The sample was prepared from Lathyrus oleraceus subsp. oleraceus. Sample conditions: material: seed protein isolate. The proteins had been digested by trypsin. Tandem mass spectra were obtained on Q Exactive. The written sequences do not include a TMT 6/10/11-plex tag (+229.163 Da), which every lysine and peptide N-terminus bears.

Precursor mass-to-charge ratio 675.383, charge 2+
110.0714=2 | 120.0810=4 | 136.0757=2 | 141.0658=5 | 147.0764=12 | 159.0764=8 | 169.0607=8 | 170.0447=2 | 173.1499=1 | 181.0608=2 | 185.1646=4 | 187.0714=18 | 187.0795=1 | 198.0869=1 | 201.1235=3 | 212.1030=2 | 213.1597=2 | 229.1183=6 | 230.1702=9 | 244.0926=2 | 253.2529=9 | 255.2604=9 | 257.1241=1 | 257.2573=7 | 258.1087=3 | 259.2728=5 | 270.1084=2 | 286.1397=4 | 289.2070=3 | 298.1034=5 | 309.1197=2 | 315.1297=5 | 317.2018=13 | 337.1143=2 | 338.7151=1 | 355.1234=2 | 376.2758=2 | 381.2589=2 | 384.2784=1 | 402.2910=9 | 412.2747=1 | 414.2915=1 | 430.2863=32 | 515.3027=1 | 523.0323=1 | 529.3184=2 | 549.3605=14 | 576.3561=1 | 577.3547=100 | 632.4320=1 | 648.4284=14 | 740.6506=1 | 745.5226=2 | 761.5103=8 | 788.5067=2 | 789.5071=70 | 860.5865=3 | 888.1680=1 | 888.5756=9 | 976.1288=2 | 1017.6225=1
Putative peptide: SLFVLVEGEGA [very high, 99%]
Modifications: only the fixed ones; Explained intensity: 78%; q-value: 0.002; Source protein: adenine phosphoribosyltransferase (KIW84_051367, A0A9D5ADT9); Residues: 254-264; Residues whose order the peaks leave open: V4-L5, G8-E9, G10-A11
Peak annotations: 147.0764 is y2 | 317.2018 is b1 | 430.2863 is b2 | 577.3547 is b3 | 789.5071 is b5 | 888.5756 is b6 | 1017.6225 is b7 | 258.1087 is y3-18 | 315.1297 is y4-18 | 412.2747 is b2-18 | 289.2070 is a1 | 402.2910 is a2 | 549.3605 is a3 | 761.5103 is a5 | 860.5865 is a6 | 159.0764 is int. EG-28 | 169.0607 is int. EG-18 | 185.1646 is int. VL-28 | 187.0714 is int. EG | 201.1235 is int. VE-28 | 213.1597 is int. VL | 229.1183 is int. VE | 244.0926 is int. GEG | 286.1397 is int. VEG | 120.0810 is imm. F | 230.1702 is whole tag